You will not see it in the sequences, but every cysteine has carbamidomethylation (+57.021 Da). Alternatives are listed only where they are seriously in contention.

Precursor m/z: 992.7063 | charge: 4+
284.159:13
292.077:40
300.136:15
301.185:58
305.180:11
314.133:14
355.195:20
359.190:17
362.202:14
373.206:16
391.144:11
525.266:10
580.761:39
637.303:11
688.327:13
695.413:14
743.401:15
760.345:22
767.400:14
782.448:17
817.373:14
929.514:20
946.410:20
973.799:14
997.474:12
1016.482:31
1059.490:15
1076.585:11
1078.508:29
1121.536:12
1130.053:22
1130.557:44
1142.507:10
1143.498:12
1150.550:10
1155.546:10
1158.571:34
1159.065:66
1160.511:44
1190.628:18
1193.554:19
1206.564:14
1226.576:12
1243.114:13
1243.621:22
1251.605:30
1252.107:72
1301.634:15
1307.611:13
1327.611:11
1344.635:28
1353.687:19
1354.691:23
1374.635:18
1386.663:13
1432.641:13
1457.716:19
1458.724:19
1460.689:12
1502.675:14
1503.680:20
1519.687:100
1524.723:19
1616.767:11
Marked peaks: 284.159 (y3-NH3), 292.077 (b2), 301.185 (y3), 391.144 (b3), 743.401 (y8), 973.799 (y27^3), 997.474 (y28^3), 1016.482 (y29^3), 1078.508 (y30^3), 1121.536 (y31^3), 1243.114 (y23^2), 1243.621 (y23^2 M+1), 1386.663 (y26^2)
Rank 1: MCVNTEWGAFGDDGTLEDLRTDIDREIDAGSLNPGK
Match probability: 0.90
Monoisotopic mass: 3966.8000 Da
Explained intensity: 20%
Protein: Hexokinase-2 (hk2, A0A671Y8X4)
Location: 255-290
Taxon: Sparus aurata
Measured neutral mass: 3966.796 Da
Order taken from the database: M1-C2, N4-T5, G11-D13, G14-D28, A29-N33, P34-K36
Probably mixed in: QTHVTSLYDDIALPDTFLEEYYSQK/3 at m/z 992.81, with 362.202 (y3), 525.266 (y4), 688.327 (y5), 767.400 (b7), 817.373 (y6), 946.410 (y7), 1059.490 (y8), 1160.511 (b10), 1206.564 (y9), 1307.611 (y10), 1344.635 (b12), 1457.716 (b13), 1519.687 (y12)

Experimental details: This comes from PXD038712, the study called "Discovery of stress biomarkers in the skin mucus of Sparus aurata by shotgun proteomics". Sample species: Sparus aurata. Sample conditions: material: skin mucus; treatment: hypoxia. The sample was digested using trypsin. The instrument was Q Exactive.